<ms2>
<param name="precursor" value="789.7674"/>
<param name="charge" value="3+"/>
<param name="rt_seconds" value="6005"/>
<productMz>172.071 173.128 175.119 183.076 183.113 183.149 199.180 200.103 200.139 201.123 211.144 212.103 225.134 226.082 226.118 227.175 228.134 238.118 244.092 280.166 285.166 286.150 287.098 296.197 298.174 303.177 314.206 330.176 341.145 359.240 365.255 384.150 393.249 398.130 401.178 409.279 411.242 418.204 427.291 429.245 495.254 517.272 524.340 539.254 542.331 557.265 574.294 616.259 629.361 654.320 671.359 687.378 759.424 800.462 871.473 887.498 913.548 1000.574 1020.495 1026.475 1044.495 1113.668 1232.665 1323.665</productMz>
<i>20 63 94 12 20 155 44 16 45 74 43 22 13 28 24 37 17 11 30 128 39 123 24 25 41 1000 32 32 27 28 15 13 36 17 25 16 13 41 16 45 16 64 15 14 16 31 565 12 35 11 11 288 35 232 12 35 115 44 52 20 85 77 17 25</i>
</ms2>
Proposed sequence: SNKVSLENGDPISILLLGVDQR
Reliability: 98%
Modifications: none
Intensity explained: 86%
Bond coverage: 13 of 21
Neutral mass: 2366.280 Da
Assignments: 172.07 NG internal, 173.13 SL-CO internal, 175.12 y1, 183.11 SL-H2O internal, 183.15 PI-CO internal, 199.18 IL-CO internal, 201.12 SL internal, 211.14 PI internal, 226.08 EN-H2O internal, 227.18 IL internal, 244.09 EN internal, 280.17 PIS-H2O internal, 285.17 y2-H2O, 286.15 y2-NH3, 287.10 NGD internal, 296.20 ISI-H2O internal, 298.17 PIS internal, 303.18 y2, 314.21 ISI internal, 330.18 b3, 384.15 NGDP internal, 401.18 y3-NH3, 418.20 y3, 427.29 ISIL internal, 429.25 b4, 517.27 y4, 524.34 PISIL internal, 557.27 y5-NH3, 574.29 y5, 629.36 b6, 687.38 y6, 800.46 y7, 913.55 y8, 1044.50 b10, 1113.67 y10, 1323.67 b13-H2O

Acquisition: Source organism: Priestia megaterium NBRC 15308 = ATCC 14581. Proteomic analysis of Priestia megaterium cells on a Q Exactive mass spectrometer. Experimental condition: strain: NBRC 15308 (ATCC 14581). Digested with trypsin. The mass spectrometer used for acquisition was Q Exactive.